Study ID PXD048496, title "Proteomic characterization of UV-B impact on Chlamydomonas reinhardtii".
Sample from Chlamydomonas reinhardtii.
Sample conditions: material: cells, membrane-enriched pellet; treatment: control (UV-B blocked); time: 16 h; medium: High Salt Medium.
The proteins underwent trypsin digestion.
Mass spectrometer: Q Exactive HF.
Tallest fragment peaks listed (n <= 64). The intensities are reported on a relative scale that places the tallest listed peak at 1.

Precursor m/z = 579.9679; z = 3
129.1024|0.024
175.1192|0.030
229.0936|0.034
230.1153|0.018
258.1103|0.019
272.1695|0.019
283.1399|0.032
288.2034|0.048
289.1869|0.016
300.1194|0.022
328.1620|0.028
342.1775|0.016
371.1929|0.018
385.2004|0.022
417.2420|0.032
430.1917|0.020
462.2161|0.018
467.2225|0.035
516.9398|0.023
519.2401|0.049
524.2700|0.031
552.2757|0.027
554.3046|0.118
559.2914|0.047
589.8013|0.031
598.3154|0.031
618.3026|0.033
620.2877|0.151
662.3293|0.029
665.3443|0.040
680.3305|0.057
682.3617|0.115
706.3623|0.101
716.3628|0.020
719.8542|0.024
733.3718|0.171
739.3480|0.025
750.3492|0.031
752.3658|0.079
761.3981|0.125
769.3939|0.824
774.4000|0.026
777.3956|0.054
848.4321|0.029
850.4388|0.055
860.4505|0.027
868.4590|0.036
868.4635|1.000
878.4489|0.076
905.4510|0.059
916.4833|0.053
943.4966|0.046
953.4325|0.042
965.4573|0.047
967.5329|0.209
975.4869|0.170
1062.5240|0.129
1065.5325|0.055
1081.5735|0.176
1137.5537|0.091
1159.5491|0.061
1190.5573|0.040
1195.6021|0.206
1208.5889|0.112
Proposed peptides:
1) ATQEINNVVSQHELR, probability 0.99
Elemental formula: C72H120N24O26; Calculated mass: 1736.8806 Da; Error: +0.8 ppm; Share of listed intensity explained: 58%; Backbone bonds with an ion: 11 of 14; From protein: ATP synthase subunit b, chloroplastic (atpF, Q8HTL5); Protein positions: 99-113; Order not fixed by the main ion series: A1-E4
Assigned peaks:
m/z 868.46: y7+
m/z 769.39: y6+
m/z 967.53: y8+
m/z 1195.60: y10+
m/z 1081.57: y9+
m/z 554.30: y4+
m/z 682.36: y5+
m/z 752.37: y6-NH3+
m/z 288.20: y2+
m/z 665.34: y5-NH3+
m/z 229.09: int(NN)
m/z 283.14: b3-H2O+
m/z 417.24: y3+
m/z 598.32: y10++
m/z 589.80: y10-NH3++
m/z 175.12: y1+
m/z 328.16: int(NNV)
m/z 774.40: y13-H2O++
m/z 385.20: y6++
m/z 430.19: b4+
m/z 258.11: int(QE)
m/z 371.19: int(QEI)
m/z 230.12: int(TQ)
m/z 342.18: int(INN)
Apparently also in the isolation window: DKGGLSEEHLAAM(+15.99)TEITGDEAK, 4+, precursor 580.27. Ions: y4+ 462.22, y5+ 519.24, y6+ 620.29, y7+ 733.37, b9+ 953.43, b11+ 1137.55, b12+ 1208.59